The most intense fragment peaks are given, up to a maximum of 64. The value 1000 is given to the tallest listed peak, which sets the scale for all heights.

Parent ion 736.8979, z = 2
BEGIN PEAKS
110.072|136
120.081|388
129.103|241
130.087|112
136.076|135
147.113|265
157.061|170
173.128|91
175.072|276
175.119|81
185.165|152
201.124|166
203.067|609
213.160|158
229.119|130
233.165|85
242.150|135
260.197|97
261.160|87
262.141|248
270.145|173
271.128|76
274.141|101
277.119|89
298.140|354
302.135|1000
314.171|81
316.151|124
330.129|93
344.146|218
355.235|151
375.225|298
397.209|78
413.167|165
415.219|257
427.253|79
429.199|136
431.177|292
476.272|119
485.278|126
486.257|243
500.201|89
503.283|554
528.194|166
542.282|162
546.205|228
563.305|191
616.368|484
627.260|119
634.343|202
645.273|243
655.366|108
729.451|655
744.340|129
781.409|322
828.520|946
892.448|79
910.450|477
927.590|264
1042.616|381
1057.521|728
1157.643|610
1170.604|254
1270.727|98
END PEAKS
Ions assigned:
147.113  y1 +K
262.141  y2 +D
375.225  y3 +L
503.283  y4 +Q
616.368  y5 +I
729.451  y6 +L
828.520  y7 +V
927.590  y8 +V
1042.616  y9 +D
1157.643  y10 +D
1270.727  y11 +L
203.067  b2 +N[+0.9840]S
316.151  b3 +L
431.177  b4 +D
546.205  b5 +D
645.273  b6 +V
744.340  b7 +V
129.103  y1-H2O
130.087  y1-NH3
485.278  y4-H2O
486.257  y4-NH3
298.140  b3-H2O
413.167  b4-H2O
528.194  b5-H2O
627.260  b6-H2O
175.072  a2
173.128  int SL-CO
185.165  int VL-CO
201.124  int SL
213.160  int VL
229.119  int LD
242.150  int IQ
314.171  int DVV
330.129  int DDV
344.146  int LDD
355.235  int LIQ
427.253  int DVVL
429.199  int DDVV
Best match: N[+0.9840]SLDDVVLIQLDK
ID confidence: 99%
Modifications: deamidation on N1
Elemental formula: C64H109N15O24
Monoisotopic mass: 1471.7770 Da
Matched intensity: 63%
Bond coverage: 11 of 12
Taxon: Photorhabdus laumondii
Residues whose order the peaks leave open: N1-S2

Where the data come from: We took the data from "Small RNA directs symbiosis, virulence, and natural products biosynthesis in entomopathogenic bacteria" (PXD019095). The biological source of the sample is Photorhabdus laumondii. The proteins were cleaved with trypsin. Spectrometer: Q Exactive.